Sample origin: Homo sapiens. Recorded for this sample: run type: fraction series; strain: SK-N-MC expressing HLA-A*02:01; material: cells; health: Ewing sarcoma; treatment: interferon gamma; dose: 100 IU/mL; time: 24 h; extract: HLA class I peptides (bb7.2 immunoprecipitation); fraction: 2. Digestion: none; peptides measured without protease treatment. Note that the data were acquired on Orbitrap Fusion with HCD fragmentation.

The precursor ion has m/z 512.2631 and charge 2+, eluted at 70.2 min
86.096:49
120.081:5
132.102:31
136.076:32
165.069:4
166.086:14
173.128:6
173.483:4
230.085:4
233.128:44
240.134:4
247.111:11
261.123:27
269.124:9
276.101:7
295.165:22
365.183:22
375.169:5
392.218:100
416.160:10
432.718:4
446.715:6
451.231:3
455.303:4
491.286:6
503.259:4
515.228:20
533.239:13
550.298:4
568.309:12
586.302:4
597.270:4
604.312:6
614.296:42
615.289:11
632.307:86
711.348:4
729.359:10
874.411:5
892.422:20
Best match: VM(ox)QGTVPYL [0.99]
Elemental formula: C46H74N10O14S; Calculated mass: 1022.5107 Da; Matched intensity: 82%; Backbone bonds with an ion: 6 of 8; Precursor neutral mass: 1022.512 Da
What each peak is:
392.218  y3
632.307  b6
86.096  immonium L/I
233.128  int(PY-28)
614.296  b6-18
136.076  immonium Y
132.102  y1
261.123  int(PY)
295.165  y2
892.422  b8
515.228  b5-18
533.239  b5
568.309  b6-64
247.111  b2
729.359  b7
276.101  int(M(ox)Q)
604.312  a6
491.286  y4
375.169  b3
874.411  b8-18
503.259  precursor-18^2
711.348  b7-18